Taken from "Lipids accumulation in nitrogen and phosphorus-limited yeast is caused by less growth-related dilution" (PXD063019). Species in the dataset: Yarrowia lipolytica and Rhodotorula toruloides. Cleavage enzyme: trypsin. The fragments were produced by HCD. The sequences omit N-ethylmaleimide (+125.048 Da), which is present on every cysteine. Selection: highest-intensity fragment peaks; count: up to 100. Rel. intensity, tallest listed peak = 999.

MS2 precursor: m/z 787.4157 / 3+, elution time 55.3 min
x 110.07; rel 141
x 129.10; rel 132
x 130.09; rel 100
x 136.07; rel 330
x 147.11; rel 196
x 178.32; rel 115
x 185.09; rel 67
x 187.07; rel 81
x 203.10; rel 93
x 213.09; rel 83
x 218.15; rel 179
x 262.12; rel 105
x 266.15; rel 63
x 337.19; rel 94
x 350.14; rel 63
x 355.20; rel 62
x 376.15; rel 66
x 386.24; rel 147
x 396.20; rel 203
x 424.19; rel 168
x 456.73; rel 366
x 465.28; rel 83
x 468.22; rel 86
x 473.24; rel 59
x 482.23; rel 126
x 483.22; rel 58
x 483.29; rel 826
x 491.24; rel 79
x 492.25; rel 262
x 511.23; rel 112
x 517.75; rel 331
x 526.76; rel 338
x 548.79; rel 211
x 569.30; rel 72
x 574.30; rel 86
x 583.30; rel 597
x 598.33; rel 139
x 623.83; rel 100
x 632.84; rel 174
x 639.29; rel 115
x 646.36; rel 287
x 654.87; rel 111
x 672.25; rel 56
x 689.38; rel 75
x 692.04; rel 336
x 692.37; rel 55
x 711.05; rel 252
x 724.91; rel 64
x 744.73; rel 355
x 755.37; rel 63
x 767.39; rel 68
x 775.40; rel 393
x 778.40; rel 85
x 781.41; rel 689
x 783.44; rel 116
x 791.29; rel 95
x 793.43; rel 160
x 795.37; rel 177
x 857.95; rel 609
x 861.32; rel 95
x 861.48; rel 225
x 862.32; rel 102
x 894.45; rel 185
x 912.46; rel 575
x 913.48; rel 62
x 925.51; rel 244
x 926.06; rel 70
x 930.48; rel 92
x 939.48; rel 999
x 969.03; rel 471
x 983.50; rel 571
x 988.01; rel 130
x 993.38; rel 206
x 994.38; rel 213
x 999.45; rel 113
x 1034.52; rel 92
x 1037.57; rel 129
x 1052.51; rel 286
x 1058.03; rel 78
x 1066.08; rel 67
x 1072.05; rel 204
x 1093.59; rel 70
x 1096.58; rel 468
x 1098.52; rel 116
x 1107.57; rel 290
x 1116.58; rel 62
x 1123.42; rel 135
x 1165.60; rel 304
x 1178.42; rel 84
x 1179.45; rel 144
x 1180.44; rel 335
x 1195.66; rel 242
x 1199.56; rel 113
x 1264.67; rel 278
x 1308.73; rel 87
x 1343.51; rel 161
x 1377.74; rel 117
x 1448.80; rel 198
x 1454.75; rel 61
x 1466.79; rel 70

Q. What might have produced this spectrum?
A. GATGHSQGVVSALVIAHEYPPAAK (0.99)

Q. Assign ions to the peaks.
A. immonium H (110.07), y1-H2O (129.10), y1-NH3 (130.09), immonium Y (136.07), y1 (147.11), y2 (218.15), internal PPA (266.15), internal PPAA (337.19), y4 (386.24), a5 (396.20), b5 (424.19), y8++ (456.73), b11-H2O++ (482.23), y5 (483.29), b11++ (491.24), y9++ (492.25), b6 (511.23), b12-H2O++ (517.75), b12++ (526.76), y10++ (548.79), b13-H2O++ (574.30), b13++ (583.30), y11++ (598.33), b14-H2O++ (623.83), b14++ (632.84), b7 (639.29), y6 (646.36), y12++ (654.87), b15++ (689.38), y21+++ (711.05), b16++ (724.91), y22+++ (744.73), y7 (775.40), precursor-H2O+++ (781.41), y15++ (783.44), b17++ (793.43), b9 (795.37), b18++ (857.95), y17++ (861.48), b10 (894.45), y8 (912.46), y18++ (925.51), b19-H2O++ (930.48), b19++ (939.48), y19++ (969.03), y9 (983.50), b20++ (988.01), b12-H2O (1034.52), y20++ (1037.57), b12 (1052.51), y21++ (1066.08), b22++ (1072.05), y10 (1096.58), b23++ (1107.57), y22++ (1116.58), b13 (1165.60), y11 (1195.66), b14 (1264.67), y12 (1308.73), b15 (1377.74), b16 (1448.80), y14 (1466.79)